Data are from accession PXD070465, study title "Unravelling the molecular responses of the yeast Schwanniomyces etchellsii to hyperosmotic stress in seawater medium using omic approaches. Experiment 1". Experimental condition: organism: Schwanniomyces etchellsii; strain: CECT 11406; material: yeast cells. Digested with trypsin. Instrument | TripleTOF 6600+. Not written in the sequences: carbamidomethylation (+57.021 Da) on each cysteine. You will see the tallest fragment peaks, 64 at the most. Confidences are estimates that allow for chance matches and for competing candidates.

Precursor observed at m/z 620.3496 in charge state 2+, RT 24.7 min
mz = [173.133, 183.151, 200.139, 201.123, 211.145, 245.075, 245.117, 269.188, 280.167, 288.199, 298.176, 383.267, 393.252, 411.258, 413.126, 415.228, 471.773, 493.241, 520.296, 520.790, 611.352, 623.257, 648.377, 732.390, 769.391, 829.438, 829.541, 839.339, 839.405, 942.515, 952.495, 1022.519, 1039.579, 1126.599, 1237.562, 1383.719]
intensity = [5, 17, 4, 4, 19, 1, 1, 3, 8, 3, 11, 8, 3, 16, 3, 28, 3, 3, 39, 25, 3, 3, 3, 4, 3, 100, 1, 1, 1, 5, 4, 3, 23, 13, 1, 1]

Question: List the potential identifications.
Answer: ISPLPLSDELR
Chance of being right: 0.99

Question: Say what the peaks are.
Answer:
m/z 829.438: y7+
m/z 520.296: y9++
m/z 415.228: y7++
m/z 1039.579: y9+
m/z 211.145: int. PL
m/z 183.151: int. PL-CO
m/z 411.258: b4+
m/z 1126.599: y10+
m/z 298.176: b3+
m/z 383.267: a4+
m/z 280.167: b3-H2O+
m/z 942.515: y8+
m/z 201.123: b2+
m/z 732.390: y6+
m/z 952.495: b9+
m/z 288.199: y2+
m/z 393.252: b4-H2O+
m/z 471.773: y8++
m/z 611.352: p-H2O++
m/z 245.075: int. DE

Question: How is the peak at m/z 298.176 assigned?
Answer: You are looking at b3+ at m/z 298.176, which corresponds to the first 3 residues (ISP), charge 1+.

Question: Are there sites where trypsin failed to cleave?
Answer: The peptide contains none.

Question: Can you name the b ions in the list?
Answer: b2, b3, b4 and b9.

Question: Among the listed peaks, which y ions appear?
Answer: y2, y6, y7, y8, y9 and y10.